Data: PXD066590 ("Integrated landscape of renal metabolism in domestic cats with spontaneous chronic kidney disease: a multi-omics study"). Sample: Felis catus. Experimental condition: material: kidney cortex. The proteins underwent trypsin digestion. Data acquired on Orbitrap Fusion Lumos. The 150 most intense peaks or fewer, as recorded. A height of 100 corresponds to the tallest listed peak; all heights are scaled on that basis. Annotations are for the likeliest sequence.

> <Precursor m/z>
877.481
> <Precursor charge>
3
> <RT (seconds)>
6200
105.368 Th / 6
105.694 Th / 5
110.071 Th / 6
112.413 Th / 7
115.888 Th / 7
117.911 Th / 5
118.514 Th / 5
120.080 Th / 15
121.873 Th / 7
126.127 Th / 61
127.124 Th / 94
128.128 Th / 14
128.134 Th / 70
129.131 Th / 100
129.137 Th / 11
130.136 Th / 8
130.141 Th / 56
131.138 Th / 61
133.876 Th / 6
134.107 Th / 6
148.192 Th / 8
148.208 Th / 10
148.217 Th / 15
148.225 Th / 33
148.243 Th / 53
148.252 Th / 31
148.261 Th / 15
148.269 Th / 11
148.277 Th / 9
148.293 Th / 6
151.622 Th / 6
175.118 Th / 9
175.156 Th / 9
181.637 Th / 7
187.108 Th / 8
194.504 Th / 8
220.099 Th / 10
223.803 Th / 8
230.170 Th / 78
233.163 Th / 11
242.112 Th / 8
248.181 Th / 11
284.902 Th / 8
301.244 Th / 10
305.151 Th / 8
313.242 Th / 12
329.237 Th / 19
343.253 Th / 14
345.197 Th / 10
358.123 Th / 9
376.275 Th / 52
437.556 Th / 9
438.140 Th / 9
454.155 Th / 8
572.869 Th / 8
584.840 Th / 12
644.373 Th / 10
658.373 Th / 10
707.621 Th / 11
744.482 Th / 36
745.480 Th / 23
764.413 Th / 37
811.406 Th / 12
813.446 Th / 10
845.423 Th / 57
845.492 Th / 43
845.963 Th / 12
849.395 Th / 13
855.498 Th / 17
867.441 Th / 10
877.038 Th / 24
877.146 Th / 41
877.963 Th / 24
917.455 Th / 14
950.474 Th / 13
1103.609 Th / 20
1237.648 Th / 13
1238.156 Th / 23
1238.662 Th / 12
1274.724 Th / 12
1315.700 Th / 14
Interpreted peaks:
376.275: y1 +K[TMT6plex]
1103.609: y8
1315.700: y10 +PD
345.197: b1 +[TMT6plex]-D
811.406: b5
584.840: b6++ +K[TMT6plex]
658.373: b7++ +F
764.413: b9++ +PD
950.474: b13++
110.071: immonium H
120.080: immonium F
230.170: cleaved tag
126.127: tag reporter
127.124: tag reporter
128.128: tag reporter
128.134: tag reporter
129.131: tag reporter
129.137: tag reporter
130.136: tag reporter
130.141: tag reporter
131.138: tag reporter
Ranking:
1. [TMT6plex]-DSLHEK[TMT6plex]FPDAGEDELLK[TMT6plex] (90%)
Theoretical neutral mass: 2629.4208 Da
Share of listed intensity explained: 47%
Protein: IQ motif containing GTPase activating protein 1 (IQGAP1, A0ABI7Y4J9)
Protein positions: 1169-1185
Organism: Felis catus
Precursor neutral mass: 2629.421 Da
Residues the ladder does not order: S2-E5, P8-D9, A10-D13, E14-L16